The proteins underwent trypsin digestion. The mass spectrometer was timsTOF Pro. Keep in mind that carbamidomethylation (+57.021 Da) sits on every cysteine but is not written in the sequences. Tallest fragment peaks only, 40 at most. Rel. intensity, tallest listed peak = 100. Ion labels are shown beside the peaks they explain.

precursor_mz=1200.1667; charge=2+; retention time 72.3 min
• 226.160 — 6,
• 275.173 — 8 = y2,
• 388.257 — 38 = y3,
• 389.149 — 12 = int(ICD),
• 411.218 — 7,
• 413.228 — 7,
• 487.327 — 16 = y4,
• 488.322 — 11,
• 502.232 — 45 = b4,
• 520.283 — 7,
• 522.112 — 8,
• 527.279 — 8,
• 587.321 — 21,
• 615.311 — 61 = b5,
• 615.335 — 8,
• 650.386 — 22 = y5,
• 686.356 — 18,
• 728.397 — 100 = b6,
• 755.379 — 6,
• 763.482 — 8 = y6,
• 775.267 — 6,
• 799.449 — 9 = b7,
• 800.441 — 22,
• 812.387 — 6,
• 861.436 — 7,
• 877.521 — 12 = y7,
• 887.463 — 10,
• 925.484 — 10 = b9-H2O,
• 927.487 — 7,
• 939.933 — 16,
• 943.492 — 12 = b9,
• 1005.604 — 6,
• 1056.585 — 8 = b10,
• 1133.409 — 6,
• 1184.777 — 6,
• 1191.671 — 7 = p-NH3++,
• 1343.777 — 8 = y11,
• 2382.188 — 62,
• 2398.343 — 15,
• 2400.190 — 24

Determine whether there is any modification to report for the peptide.
No, none.

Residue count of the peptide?
Residues: 21.

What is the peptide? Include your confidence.
IICDIIASGIQPLQNLYVLQK
ID confidence: 99%

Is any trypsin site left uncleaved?
No site was missed.

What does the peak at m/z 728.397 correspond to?
What appears at m/z 728.397 is b6, namely the first 6 residues (IICDII), charge 1+.

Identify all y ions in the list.
y2, y3, y4, y5, y6, y7 and y11.